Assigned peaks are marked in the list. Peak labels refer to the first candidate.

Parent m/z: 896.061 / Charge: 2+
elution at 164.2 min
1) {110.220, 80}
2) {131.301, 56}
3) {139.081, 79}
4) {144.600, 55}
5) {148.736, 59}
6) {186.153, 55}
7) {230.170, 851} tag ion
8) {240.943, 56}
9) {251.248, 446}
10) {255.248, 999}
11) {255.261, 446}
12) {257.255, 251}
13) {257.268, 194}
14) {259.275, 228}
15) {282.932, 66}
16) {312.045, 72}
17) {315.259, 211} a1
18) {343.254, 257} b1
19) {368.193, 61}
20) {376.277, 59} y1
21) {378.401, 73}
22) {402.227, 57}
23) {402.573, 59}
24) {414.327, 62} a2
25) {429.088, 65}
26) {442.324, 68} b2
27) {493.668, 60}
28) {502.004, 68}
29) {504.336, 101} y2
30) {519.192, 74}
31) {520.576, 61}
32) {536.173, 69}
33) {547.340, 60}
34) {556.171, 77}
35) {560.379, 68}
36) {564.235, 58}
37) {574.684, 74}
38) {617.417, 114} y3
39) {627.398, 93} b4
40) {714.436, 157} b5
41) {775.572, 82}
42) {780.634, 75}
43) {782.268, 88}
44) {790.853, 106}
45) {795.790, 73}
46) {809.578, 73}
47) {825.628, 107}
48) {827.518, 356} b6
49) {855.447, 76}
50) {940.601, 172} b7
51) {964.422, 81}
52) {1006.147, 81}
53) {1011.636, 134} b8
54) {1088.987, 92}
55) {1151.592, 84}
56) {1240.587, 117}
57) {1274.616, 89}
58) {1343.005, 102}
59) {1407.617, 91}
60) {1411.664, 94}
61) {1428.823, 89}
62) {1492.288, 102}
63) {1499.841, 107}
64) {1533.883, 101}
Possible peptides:
#1 (+229.16)-LVGQSIIAYLQK(+229.16) | almost certain
PTMs: a TMT 6/10/11-plex tag on the N-terminus and a TMT 6/10/11-plex tag on K12
Molecular formula: C78[13C]8H145N17[15N]2O21
Monoisotopic mass: 1790.1072 Da
Share of listed intensity explained: 30%
Cleavages seen: 10 of 11
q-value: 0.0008
Protein: Coatomer subunit alpha (A0A3Q2DRP1)
Protein's organism: Cyprinodon variegatus
Measured neutral mass: 1790.107 Da
Stretches of unproven order: G3-Q4

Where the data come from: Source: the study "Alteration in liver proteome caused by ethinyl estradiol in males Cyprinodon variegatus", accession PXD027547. The sample was taken from Cyprinodon variegatus. Conditions of this sample: run type: fraction series; material: liver; sex: male; TMT mix: 5 ethinyl estradiol 100 ng/L pools and 5 solvent control (DMSO) pools; time: 7 days exposure. The peptides result from digestion with trypsin. The peptides were measured on LTQ Orbitrap Elite.